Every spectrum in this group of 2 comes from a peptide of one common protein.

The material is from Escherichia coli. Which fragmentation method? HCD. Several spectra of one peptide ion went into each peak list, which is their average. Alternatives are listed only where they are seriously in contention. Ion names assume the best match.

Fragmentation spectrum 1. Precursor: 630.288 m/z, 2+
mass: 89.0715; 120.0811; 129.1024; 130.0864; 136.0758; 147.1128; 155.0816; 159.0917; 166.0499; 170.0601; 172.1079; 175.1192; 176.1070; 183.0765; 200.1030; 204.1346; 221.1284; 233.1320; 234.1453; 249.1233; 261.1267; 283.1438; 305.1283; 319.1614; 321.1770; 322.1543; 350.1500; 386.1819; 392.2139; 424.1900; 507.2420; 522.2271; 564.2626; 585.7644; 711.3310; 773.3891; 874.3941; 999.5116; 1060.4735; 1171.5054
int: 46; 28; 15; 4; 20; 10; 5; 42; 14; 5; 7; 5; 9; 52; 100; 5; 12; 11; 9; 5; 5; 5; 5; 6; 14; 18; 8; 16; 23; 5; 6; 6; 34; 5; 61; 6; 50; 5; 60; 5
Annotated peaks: {"y1 +K": 147.1128, "y2 +S": 234.1453, "y3 +S": 321.1770, "y4 +A": 392.2139, "y5 +D": 507.2420, "y6 +G": 564.2626, "y7 +F": 711.3310, "y8 +Y": 874.3941, "y9 +W": 1060.4735, "b2 +AQ": 200.1030, "b3 +W": 386.1819, "y1-18": 129.1024, "y1-17": 130.0864, "y9-17(2+)": 522.2271, "y10-17": 1171.5054, "y10-18(2+)": 585.7644, "b2-17": 183.0765, "a2": 172.1079, "internal WY-28": 322.1543, "internal WY": 350.1500, "F immonium": 120.0811, "Y immonium": 136.0758, "W immonium": 159.0917}
Top hit: AQWYFGDASSK
Posterior probability: 99%
Could also be: none

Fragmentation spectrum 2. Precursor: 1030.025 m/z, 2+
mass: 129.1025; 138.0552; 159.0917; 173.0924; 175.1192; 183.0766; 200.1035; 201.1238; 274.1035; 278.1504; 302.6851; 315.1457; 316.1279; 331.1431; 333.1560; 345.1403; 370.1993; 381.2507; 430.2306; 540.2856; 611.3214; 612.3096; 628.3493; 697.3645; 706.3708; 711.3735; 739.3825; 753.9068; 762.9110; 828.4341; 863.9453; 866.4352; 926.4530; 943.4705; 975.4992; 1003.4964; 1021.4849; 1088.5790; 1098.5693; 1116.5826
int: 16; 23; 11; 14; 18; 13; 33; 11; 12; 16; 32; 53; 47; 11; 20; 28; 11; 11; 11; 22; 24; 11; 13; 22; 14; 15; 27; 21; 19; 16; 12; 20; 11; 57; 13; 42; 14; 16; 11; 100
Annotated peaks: {"y2 +QW": 333.1560, "y8": 943.4705, "b2 +AT": 173.0924, "b4 +GD": 345.1403, "b9": 866.4352, "b10 +H": 1003.4964, "b11 +L": 1116.5826, "b14(2+) +PPT": 706.3708, "b15(2+) +L": 762.9110, "b16(2+) +M": 828.4341, "b17(2+) +A": 863.9453, "y2-18": 315.1457, "y2-17": 316.1279, "y8-17": 926.4530, "b8-18": 711.3735, "b11-18": 1098.5693, "b14-18(2+)": 697.3645, "b15-18(2+)": 753.9068, "a10": 975.4992, "a11": 1088.5790, "internal AQ": 200.1035, "internal TV": 201.1238, "internal TGD": 274.1035, "internal MAQ": 331.1431, "internal PPTLM": 540.2856, "internal PPTLMA": 611.3214, "W immonium": 159.0917}
Top hit: ATGDIATVHHLPPTLMAQW
Posterior probability: 99%
Could also be: none

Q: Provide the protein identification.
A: Outer membrane protein W (ompW, P0A915).

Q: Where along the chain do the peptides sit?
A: ATGDIATVHHLPPTLMAQW (90-108), AQWYFGDASSK (106-116).

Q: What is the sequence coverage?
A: The protein has 212 residues and they cover 27 of them (13%).